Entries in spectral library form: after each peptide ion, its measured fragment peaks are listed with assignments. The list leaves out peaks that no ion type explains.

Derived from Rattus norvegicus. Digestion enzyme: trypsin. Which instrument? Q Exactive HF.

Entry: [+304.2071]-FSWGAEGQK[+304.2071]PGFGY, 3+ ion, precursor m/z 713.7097
mass 120.081 | intensity 36 | id Imm-F
mass 136.076 | intensity 7 | id Imm-Y
mass 155.081 | intensity 50 | id PG internal
mass 159.092 | intensity 6 | id Imm-W
mass 177.102 | intensity 8 | id GF-CO internal
mass 182.081 | intensity 12 | id y1
mass 186.087 | intensity 6 | id GQ internal
mass 201.087 | intensity 4 | id AE internal
mass 205.097 | intensity 11 | id GF internal
mass 239.103 | intensity 19 | id y2
mass 262.119 | intensity 6 | id GFG internal
mass 302.150 | intensity 29 | id PGF internal
mass 305.214 | intensity 55 | id whole tag
mass 359.171 | intensity 17 | id PGFG internal
mass 386.171 | intensity 13 | id y3
mass 424.288 | intensity 7 | id a1
mass 425.182 | intensity 7 | id y4-H2O
mass 443.192 | intensity 5 | id y4
mass 452.283 | intensity 25 | id b1
mass 521.304 | intensity 5 | id b2-H2O
mass 539.315 | intensity 23 | id b2
mass 540.245 | intensity 100 | id y5
mass 561.368 | intensity 5 | id QK[+304.2071] internal
mass 618.389 | intensity 17 | id GQK[+304.2071] internal
mass 697.399 | intensity 13 | id a3
mass 707.383 | intensity 6 | id b3-H2O
mass 725.394 | intensity 20 | id b3
mass 747.432 | intensity 7 | id EGQK[+304.2071] internal
mass 764.405 | intensity 4 | id b4-H2O
mass 782.415 | intensity 65 | id b4
mass 825.457 | intensity 10 | id a5
mass 853.452 | intensity 39 | id b5
mass 954.497 | intensity 4 | id a6
mass 972.547 | intensity 12 | id y6
mass 982.495 | intensity 22 | id b6
mass 1039.517 | intensity 12 | id b7
mass 1139.581 | intensity 7 | id a8
mass 1167.575 | intensity 23 | id b8
mass 1571.882 | intensity 46 | id a9
mass 1581.856 | intensity 5 | id b9-H2O
mass 1599.877 | intensity 69 | id b9
Estimated confidence: 99%

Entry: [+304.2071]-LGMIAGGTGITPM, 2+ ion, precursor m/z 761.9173
mass 143.118 | intensity 4 | id GI-CO internal
mass 150.058 | intensity 4 | id y1
mass 171.113 | intensity 7 | id GI internal
mass 199.108 | intensity 6 | id TP internal
mass 215.139 | intensity 6 | id IT internal
mass 247.111 | intensity 100 | id y2
mass 272.161 | intensity 9 | id TGI internal
mass 305.215 | intensity 6 | id whole tag
mass 348.159 | intensity 17 | id y3
mass 373.208 | intensity 2 | id TGIT internal
mass 390.304 | intensity 6 | id a1
mass 418.299 | intensity 23 | id b1
mass 475.320 | intensity 10 | id b2
mass 578.365 | intensity 8 | id a3
mass 606.361 | intensity 51 | id b3
mass 691.450 | intensity 7 | id a4
mass 719.445 | intensity 68 | id b4
mass 790.481 | intensity 56 | id b5
mass 847.503 | intensity 26 | id b6
mass 904.525 | intensity 19 | id b7
mass 977.577 | intensity 2 | id a8
mass 978.583 | intensity 2 | id a8 M+1
mass 1005.572 | intensity 18 | id b8
mass 1034.601 | intensity 2 | id a9
mass 1044.583 | intensity 16 | id b9-H2O
mass 1062.594 | intensity 45 | id b9
mass 1147.683 | intensity 9 | id a10
mass 1175.678 | intensity 16 | id b10
mass 1248.729 | intensity 2 | id a11
mass 1258.715 | intensity 2 | id b11-H2O
mass 1276.728 | intensity 9 | id b11
Estimated confidence: 99%

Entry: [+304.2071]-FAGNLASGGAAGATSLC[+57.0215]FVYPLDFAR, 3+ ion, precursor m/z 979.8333
mass 120.081 | intensity 8 | id Imm-F
mass 175.119 | intensity 16 | id y1
mass 273.120 | intensity 10 | id ASGG internal
mass 308.107 | intensity 6 | id C[+57.0215]F internal
mass 326.170 | intensity 5 | id PLD internal
mass 393.225 | intensity 34 | id y3
mass 407.175 | intensity 6 | id C[+57.0215]FV internal
mass 452.283 | intensity 10 | id b1
mass 508.251 | intensity 6 | id y4
mass 523.320 | intensity 10 | id b2
mass 580.341 | intensity 6 | id b3
mass 694.385 | intensity 66 | id b4
mass 701.362 | intensity 8 | id y6-NH3
mass 718.389 | intensity 86 | id y6
mass 779.473 | intensity 6 | id a5
mass 807.469 | intensity 78 | id b5
mass 878.505 | intensity 100 | id b6
mass 881.451 | intensity 88 | id y7
mass 947.527 | intensity 12 | id b7-H2O
mass 965.539 | intensity 31 | id b7
mass 1004.549 | intensity 26 | id b8-H2O
mass 1022.560 | intensity 15 | id b8
mass 1061.567 | intensity 12 | id b9-H2O
mass 1079.581 | intensity 69 | id b9
mass 1127.589 | intensity 40 | id y9
mass 1132.604 | intensity 10 | id b10-H2O
mass 1150.618 | intensity 58 | id b10
mass 1203.637 | intensity 6 | id b11-H2O
mass 1221.656 | intensity 38 | id b11
mass 1261.643 | intensity 65 | id b12-NH3
mass 1278.677 | intensity 29 | id b12
mass 1287.620 | intensity 66 | id y10
mass 1332.678 | intensity 20 | id b13-NH3
mass 1349.714 | intensity 21 | id b13
mass 1400.704 | intensity 26 | id y11
mass 1450.762 | intensity 10 | id b14
mass 1487.736 | intensity 31 | id y12
mass 1519.783 | intensity 9 | id b15-H2O
mass 1588.784 | intensity 25 | id y13
mass 1659.819 | intensity 6 | id y14
mass 1716.842 | intensity 19 | id y15
mass 1787.880 | intensity 7 | id y16
Estimated confidence: 99%